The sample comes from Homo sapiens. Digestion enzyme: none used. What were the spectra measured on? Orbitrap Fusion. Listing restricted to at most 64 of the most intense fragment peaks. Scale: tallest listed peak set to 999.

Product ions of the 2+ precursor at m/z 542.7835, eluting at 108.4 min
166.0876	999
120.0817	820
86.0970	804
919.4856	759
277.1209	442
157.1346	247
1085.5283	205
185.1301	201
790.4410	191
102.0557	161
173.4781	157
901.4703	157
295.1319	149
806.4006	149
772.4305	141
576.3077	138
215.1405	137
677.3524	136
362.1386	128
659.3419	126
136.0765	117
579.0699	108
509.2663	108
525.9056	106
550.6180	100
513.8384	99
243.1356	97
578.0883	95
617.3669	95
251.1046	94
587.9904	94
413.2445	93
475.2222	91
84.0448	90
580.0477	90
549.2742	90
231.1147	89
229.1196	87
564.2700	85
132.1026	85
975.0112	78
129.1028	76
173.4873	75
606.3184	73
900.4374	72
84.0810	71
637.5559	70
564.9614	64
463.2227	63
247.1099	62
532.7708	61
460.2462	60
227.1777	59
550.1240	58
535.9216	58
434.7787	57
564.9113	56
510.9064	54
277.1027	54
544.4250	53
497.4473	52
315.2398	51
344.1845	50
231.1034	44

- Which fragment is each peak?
  84.0448: Imm-E-18
86.0970: Imm-L/I
102.0557: Imm-E
120.0817: Imm-F
136.0765: Imm-Y
157.1346: a2
166.0876: y1
185.1301: b2
215.1405: int. TL
227.1777: int. LI
229.1196: int. ID
243.1356: int. LE
277.1209: y2-18
295.1319: y2
344.1845: int. TLE
413.2445: b4
509.2663: y4
576.3077: b5
659.3419: b6-18
677.3524: b6
772.4305: b7-18
790.4410: b7
900.4374: y7
901.4703: b8-18
919.4856: b8

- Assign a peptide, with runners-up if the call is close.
  ALIDYTLEF
Conf.: 0.99

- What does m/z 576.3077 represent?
  The signal at m/z 576.3077 corresponds to b5, namely the first 5 residues (ALIDY), charge 1+.